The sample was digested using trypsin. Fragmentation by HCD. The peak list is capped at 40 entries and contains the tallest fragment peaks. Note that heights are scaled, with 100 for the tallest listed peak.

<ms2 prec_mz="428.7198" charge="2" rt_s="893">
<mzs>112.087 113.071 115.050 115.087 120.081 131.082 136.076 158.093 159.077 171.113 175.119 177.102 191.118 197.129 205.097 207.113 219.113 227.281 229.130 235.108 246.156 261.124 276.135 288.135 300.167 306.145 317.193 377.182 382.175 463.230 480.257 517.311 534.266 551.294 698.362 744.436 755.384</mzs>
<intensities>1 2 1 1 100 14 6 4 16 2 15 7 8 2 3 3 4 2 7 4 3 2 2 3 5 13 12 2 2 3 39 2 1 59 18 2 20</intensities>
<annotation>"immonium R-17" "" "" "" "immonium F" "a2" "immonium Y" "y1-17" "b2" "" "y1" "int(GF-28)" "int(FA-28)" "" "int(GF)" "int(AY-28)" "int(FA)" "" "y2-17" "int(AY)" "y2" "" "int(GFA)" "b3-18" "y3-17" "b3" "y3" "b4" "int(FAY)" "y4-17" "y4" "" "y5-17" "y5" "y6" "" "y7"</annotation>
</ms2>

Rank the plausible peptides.
1. TGFAYAAR | 0.99